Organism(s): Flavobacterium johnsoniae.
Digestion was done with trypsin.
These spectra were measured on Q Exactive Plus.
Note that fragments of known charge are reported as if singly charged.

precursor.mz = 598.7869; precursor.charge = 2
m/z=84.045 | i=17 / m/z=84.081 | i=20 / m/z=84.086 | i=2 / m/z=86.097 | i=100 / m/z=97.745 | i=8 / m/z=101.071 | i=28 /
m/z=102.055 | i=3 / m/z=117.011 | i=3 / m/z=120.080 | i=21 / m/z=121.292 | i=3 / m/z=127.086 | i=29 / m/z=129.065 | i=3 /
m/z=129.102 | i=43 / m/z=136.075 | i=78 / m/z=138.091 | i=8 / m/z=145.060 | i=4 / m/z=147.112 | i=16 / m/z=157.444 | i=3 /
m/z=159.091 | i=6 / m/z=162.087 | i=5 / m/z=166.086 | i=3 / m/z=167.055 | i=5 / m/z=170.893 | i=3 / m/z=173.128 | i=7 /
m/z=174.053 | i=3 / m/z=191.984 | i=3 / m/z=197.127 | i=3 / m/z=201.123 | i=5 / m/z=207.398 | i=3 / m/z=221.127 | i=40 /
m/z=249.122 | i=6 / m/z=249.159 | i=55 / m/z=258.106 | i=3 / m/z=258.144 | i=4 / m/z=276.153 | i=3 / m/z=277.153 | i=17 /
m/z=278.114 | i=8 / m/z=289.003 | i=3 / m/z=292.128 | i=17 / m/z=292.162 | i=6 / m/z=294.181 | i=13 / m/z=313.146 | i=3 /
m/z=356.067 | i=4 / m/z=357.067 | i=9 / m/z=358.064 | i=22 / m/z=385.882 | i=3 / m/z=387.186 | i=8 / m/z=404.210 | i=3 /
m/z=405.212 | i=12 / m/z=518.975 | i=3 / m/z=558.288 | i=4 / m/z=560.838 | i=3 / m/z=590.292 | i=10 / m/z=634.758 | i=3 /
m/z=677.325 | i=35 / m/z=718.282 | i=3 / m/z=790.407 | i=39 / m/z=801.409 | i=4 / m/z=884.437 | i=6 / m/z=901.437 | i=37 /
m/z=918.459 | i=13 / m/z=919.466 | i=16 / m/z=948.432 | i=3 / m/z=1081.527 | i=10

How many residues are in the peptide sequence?
10 residues.

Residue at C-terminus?
That is phenylalanine (F).

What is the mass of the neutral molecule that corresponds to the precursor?
1195.559 Da, the result of (m/z minus 1.00728) times 2.

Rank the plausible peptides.
TFM(ox)GSVTYKF
ID confidence: high

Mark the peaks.
84.081 imm. K-NH3, 120.080 imm. F, 136.075 imm. Y, 166.086 y1+, 221.127 a2+, 249.122 b2+, 277.153 y2-NH3+, 294.181 y2+, 558.288 y4+, 801.409 y7+, 948.432 y8+

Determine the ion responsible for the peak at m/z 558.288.
Identity of m/z 558.288: y4+ - the last 4 residues (TYKF), charge 1+.

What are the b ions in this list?
b2.